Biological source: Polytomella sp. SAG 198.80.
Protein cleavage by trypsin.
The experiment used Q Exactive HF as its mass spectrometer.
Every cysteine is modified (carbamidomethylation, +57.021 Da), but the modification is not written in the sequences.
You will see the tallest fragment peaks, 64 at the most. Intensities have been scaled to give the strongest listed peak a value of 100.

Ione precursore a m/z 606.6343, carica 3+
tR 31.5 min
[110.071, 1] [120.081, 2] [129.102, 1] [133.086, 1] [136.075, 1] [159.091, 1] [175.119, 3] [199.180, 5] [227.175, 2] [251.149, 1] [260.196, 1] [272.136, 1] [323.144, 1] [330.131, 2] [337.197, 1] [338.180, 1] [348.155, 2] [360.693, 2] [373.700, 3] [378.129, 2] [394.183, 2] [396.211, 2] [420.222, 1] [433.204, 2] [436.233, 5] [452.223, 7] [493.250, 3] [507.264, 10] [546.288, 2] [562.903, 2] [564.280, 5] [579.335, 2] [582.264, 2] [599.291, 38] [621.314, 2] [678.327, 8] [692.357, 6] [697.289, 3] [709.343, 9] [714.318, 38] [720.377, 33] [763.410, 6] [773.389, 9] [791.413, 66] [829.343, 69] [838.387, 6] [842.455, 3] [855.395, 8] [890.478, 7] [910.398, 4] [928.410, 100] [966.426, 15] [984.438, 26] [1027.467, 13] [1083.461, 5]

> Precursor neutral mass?
From (m/z − 1.00728) × 3 we get 1816.881 Da.

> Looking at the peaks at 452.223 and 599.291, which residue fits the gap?
The gap amounts to 147.068; the matching residue is phenylalanine (F) at residue mass 147.068.

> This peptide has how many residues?
A total of 17 residues.

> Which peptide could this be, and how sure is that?
LGGHAAVNAVVDDFYNR
Confidence: confident

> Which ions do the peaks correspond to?
175.119: y1; 452.223: y3; 599.291: y4; 714.318: y5; 829.343: y6; 928.410: y7; 1027.467: y8; 436.233: b5; 507.264: b6; 720.377: b8; 360.693: b8 2+; 791.413: b9; 396.211: b9 2+; 890.478: b10; 272.136: y2-NH3; 582.264: y4-NH3; 697.289: y5-NH3; 910.398: y7-H2O; 323.144: internal GGHA; 330.131: internal VDD; 378.129: internal DDF; 110.071: immonium H; 120.081: immonium F; 136.075: immonium Y